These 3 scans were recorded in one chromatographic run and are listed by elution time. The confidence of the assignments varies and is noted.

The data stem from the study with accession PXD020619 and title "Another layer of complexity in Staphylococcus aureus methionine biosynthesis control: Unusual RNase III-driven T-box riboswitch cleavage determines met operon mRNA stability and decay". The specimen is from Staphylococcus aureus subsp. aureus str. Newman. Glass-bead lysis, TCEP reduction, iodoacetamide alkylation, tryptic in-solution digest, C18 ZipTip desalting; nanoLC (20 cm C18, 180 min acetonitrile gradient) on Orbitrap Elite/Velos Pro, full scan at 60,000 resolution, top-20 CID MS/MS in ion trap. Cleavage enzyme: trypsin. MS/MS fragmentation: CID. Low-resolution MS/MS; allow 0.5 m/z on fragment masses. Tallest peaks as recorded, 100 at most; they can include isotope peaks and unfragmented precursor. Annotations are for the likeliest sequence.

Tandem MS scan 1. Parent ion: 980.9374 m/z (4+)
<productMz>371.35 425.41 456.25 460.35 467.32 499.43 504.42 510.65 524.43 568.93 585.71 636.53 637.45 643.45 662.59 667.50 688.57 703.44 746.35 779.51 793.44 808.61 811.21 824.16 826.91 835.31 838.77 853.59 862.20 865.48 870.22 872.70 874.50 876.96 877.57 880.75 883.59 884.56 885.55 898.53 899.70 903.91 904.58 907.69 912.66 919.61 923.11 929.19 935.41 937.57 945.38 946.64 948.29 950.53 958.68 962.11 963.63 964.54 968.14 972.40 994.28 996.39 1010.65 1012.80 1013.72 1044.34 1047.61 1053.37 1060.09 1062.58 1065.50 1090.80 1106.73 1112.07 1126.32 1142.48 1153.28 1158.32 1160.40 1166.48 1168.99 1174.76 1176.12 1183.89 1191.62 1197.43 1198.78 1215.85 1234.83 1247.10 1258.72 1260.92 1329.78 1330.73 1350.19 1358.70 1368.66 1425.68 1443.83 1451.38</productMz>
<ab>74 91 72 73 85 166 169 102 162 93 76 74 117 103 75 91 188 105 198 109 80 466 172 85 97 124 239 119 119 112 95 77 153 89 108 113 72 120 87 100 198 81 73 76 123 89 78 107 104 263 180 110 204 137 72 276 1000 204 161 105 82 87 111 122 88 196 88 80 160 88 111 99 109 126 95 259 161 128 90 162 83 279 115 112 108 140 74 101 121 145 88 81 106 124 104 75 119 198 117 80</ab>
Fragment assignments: nothing assigned
Candidate peptides: no reliable match

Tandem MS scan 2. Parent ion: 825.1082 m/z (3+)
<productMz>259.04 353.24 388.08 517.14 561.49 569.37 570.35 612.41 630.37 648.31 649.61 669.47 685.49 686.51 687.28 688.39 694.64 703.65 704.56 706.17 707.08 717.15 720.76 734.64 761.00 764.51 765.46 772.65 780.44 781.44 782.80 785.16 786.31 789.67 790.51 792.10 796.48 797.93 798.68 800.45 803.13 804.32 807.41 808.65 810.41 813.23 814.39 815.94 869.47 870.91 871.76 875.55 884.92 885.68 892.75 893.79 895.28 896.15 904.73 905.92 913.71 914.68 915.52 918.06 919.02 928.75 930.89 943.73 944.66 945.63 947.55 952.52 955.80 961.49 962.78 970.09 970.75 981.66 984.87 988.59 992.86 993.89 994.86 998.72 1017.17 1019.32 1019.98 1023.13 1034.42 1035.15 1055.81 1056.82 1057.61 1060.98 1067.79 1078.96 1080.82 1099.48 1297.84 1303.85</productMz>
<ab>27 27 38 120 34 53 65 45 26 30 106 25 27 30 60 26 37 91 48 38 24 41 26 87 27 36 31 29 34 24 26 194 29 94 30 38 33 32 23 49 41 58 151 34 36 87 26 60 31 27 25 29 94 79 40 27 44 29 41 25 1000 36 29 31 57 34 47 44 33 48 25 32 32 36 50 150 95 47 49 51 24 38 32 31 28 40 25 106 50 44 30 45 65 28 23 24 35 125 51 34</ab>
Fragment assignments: 353.24 (y3 +PTK[+8.0142]), 875.55 (y9), 988.59 (y10 +L), 1297.84 (y13 +PLV), 649.61 (y13^2), 785.16 (y16^2 +TGL), 884.92 (y18^2 +LS), 913.71 (y19^2 +G), 970.09 (y20^2 +I), 1099.48 (y22^2 +EE), 648.31 (b5), 517.14 (b4-H2O), 734.64 (y15^2 or b14-H2O^2)
Candidate peptides:
1. EM[+15.9949]EEIGLSTGLPLVLHGGTGIPTK[+8.0142], probability 99%
Modifications: oxidation on M2 and a heavy SILAC label on K24
Formula: C102[13C]6H181N25[15N]2O36S
Theoretical neutral mass: 2472.3025 Da
Precursor error: +0.1 ppm
Explained intensity: 37%
Protein's organism: Staphylococcus aureus

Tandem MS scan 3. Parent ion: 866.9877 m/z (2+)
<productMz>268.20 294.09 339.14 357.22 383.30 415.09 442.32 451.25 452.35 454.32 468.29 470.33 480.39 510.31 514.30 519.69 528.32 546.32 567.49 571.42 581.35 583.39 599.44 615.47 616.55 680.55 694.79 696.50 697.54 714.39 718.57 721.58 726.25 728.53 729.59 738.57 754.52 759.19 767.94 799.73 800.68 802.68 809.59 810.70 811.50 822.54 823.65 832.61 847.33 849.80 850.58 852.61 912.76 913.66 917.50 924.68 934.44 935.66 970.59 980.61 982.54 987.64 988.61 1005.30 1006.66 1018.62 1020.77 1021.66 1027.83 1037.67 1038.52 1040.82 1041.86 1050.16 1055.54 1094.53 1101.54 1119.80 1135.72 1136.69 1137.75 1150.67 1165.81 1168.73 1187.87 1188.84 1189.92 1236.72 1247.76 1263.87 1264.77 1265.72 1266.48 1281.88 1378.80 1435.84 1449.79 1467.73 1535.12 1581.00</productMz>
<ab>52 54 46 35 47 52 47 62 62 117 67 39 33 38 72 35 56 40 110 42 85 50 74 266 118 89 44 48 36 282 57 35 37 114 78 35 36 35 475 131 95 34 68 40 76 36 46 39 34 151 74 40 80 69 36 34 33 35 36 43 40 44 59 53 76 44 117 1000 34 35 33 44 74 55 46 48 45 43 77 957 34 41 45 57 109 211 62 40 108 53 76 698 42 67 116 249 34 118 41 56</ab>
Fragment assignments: 615.47 (y5), 728.53 (y6 +L), 799.73 (y7 +A), 912.76 (y8 +L), 1040.82 (y9 +Q), 1187.87 (y10 +F), 809.59 (y14^2), 546.32 (b5), 528.32 (b5-H2O), 917.50 (b8-NH3), 987.64 (b9-H2O), 988.61 (b9-NH3), 616.55 (y5+i)
Candidate peptides:
1. DTETVFQLALPHLIK[+8.0142], probability 90%
Modifications: a heavy SILAC label on K15
Formula: C74[13C]6H129N17[15N]2O23
Theoretical neutral mass: 1731.9651 Da
Precursor error: -2.4 ppm
Explained intensity: 12%
Protein's organism: Staphylococcus aureus